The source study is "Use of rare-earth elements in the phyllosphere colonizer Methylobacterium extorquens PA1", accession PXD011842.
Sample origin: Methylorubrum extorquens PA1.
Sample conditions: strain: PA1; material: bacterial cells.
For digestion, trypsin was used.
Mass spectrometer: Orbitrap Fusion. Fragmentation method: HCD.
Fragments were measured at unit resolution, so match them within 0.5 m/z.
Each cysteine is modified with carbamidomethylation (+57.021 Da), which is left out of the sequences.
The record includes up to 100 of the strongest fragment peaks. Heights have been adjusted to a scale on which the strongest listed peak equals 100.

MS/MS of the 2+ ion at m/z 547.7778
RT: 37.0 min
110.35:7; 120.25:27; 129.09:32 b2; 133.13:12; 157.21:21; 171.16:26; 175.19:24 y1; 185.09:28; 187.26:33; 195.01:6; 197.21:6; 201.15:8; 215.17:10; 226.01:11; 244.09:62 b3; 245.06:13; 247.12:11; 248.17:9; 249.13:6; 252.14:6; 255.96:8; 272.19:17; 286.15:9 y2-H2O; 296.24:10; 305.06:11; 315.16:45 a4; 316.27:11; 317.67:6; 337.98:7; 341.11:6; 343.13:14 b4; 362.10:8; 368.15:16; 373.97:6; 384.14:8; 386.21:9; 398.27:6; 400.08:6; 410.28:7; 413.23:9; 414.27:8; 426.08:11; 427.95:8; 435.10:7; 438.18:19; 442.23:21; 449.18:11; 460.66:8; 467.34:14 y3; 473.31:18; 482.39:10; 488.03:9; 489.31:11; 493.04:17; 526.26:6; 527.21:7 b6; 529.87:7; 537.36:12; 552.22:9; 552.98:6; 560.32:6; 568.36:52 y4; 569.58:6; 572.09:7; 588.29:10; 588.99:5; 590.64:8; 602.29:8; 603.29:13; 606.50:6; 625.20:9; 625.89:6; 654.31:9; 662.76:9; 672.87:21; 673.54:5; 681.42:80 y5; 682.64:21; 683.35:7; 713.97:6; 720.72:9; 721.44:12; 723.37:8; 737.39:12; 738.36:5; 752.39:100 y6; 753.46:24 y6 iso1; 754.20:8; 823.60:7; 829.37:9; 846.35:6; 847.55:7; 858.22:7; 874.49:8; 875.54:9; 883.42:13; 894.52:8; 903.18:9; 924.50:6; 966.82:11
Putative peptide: GADVAITYER
Assignment confidence: 99%
Close rivals: none found
Formula: C47H75N13O17; Precursor error: +0.6 ppm; Explained intensity: 34%; Backbone bonds with an ion: 7 of 9; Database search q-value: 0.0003